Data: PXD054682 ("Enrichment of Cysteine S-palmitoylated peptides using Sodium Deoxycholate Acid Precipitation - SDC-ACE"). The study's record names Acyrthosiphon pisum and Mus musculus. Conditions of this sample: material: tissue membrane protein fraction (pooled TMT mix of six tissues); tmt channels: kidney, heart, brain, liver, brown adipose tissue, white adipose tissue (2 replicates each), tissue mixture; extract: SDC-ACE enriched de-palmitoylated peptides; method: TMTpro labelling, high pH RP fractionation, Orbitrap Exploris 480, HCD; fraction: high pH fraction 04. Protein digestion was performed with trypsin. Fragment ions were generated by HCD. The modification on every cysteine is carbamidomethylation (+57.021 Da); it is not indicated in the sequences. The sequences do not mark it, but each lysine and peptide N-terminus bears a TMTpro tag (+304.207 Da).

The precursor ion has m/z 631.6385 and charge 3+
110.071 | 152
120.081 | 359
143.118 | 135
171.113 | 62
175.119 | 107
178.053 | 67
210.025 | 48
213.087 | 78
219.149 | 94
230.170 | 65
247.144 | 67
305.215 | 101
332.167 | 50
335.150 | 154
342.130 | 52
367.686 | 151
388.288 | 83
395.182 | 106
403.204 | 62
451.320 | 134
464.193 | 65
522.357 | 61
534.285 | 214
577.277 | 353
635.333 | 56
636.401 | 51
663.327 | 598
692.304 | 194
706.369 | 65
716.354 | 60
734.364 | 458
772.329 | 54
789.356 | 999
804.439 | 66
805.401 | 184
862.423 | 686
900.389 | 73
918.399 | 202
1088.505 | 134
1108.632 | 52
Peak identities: GL-28 internal 143.118 | GL internal 171.113 | y1 175.119 | PD internal 213.087 | whole tag 305.215 | y2 335.150 | EPD internal 342.130 | y6^2 395.182 | y3 464.193 | b3 534.285 | y4 577.277 | a4 635.333 | b4 663.327 | y5 692.304 | a5 706.369 | b5-18 716.354 | b5 734.364 | y6-17 772.329 | y6 789.356 | b6 805.401 | b7 862.423 | y7-18 900.389 | y7 918.399 | y9 1088.505
Hits: {"GGDEAAGLEPDLECR": 0.99}
Modifications: only the fixed ones | Chemical formula: C71[13C]7H126N20[15N]2O30S | Matched intensity: 77% | Source protein: Alanine--tRNA ligase, cytoplasmic (Aars1, Q8BGQ7) | Protein's organism: Mus musculus | Specificity: one end was not made by the enzyme